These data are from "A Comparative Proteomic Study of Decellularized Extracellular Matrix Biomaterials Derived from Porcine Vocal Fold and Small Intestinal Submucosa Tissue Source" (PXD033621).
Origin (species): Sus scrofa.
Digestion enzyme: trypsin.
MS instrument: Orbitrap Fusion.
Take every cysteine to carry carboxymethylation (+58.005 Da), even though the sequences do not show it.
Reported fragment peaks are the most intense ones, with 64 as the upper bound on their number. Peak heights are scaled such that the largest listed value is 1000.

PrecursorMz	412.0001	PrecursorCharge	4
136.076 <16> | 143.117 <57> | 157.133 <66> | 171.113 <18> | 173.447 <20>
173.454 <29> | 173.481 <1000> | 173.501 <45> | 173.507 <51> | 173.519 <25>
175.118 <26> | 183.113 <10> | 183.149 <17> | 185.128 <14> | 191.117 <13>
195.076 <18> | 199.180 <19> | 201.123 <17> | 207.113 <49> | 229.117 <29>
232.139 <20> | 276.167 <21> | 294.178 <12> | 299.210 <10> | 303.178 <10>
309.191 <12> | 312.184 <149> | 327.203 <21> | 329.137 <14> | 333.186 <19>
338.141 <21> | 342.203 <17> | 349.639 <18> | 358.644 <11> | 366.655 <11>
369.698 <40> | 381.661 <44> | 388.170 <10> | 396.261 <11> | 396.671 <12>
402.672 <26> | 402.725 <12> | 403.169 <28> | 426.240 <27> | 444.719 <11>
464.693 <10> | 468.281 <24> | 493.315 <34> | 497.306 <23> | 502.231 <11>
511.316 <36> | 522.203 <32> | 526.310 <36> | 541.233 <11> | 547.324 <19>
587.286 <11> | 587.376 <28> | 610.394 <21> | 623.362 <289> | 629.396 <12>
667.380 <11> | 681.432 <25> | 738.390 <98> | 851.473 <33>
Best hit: AIKPTLGLIDPLHTR - 99%
Chemical formula: C75H129N21O20; Bond coverage: 8 of 14; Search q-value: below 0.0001; Measured neutral mass: 1643.971 Da; Order not fixed by the main ion series: A1-I2, K3-G7, L12-H13
Labelled peaks:
136.076 <16> (n/a) | 143.117 <57> (n/a) | 157.133 <66> (a2) | 171.113 <18> (n/a) | 173.447 <20> (n/a)
173.454 <29> (n/a) | 173.481 <1000> (n/a) | 173.501 <45> (n/a) | 173.507 <51> (n/a) | 173.519 <25> (n/a)
175.118 <26> (y1) | 183.113 <10> (n/a) | 183.149 <17> (n/a) | 185.128 <14> (b2) | 191.117 <13> (n/a)
195.076 <18> (n/a) | 199.180 <19> (n/a) | 201.123 <17> (n/a) | 207.113 <49> (n/a) | 229.117 <29> (n/a)
232.139 <20> (n/a) | 276.167 <21> (y2) | 294.178 <12> (n/a) | 299.210 <10> (n/a) | 303.178 <10> (y5-H2O(2+))
309.191 <12> (internal KPT-H2O) | 312.184 <149> (y5(2+)) | 327.203 <21> (internal KPT) | 329.137 <14> (n/a) | 333.186 <19> (n/a)
338.141 <21> (n/a) | 342.203 <17> (internal LID) | 349.639 <18> (n/a) | 358.644 <11> (n/a) | 366.655 <11> (n/a)
369.698 <40> (y6(2+)) | 381.661 <44> (n/a) | 388.170 <10> (n/a) | 396.261 <11> (n/a) | 396.671 <12> (n/a)
402.672 <26> (n/a) | 402.725 <12> (n/a) | 403.169 <28> (n/a) | 426.240 <27> (y7(2+)) | 444.719 <11> (n/a)
464.693 <10> (n/a) | 468.281 <24> (n/a) | 493.315 <34> (b5-H2O) | 497.306 <23> (n/a) | 502.231 <11> (n/a)
511.316 <36> (n/a) | 522.203 <32> (n/a) | 526.310 <36> (y4) | 541.233 <11> (n/a) | 547.324 <19> (n/a)
587.286 <11> (n/a) | 587.376 <28> (n/a) | 610.394 <21> (n/a) | 623.362 <289> (y5) | 629.396 <12> (n/a)
667.380 <11> (n/a) | 681.432 <25> (b7) | 738.390 <98> (y6) | 851.473 <33> (y7)